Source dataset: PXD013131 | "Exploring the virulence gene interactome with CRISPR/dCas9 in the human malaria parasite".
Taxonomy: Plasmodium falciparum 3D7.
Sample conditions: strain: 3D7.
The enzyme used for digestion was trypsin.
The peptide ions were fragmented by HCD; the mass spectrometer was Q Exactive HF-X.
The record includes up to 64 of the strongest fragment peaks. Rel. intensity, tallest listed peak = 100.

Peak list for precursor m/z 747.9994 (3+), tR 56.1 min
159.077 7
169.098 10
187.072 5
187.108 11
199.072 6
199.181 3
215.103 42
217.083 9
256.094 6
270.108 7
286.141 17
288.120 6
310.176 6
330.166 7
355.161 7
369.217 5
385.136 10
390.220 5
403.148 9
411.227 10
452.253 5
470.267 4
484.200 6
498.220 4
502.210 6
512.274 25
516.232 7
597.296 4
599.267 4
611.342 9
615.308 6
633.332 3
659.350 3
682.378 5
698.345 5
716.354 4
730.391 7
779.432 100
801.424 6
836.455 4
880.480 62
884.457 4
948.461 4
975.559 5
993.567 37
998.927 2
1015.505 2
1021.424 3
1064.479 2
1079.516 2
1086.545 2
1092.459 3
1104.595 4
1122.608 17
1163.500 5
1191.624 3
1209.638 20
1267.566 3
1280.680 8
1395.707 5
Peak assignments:
659.350: y6
730.391: y7
801.424: y8
948.461: y9
187.072: b2
1021.424: b9
1092.459: b10
1163.500: b11
998.927: b19^2+
884.457: y9-CH4SO
1015.505: y10-CH4SO
1086.545: y11-CH4SO
502.210: b9-H2O^2+
159.077: a2
Candidate: ADRDESSPYAAMM(+15.99)AAQDVAAR
Confidence in the match: fairly confident, 85%
Alternative assignments: ADRDESSPYAAM(+15.99)MAAQDVAAR, doubtful, 5%
The fragments leave the site open.
Theoretical neutral mass: 2240.9790 Da | Share of listed intensity explained: 10% | Protein match: 40S ribosomal protein S11 (PF3D7_0516200, A0A5K1K925) | Location: 64-84 | Order not shown by the fragments: A1-D2, R3-Y9, Q16-A19, A20-R21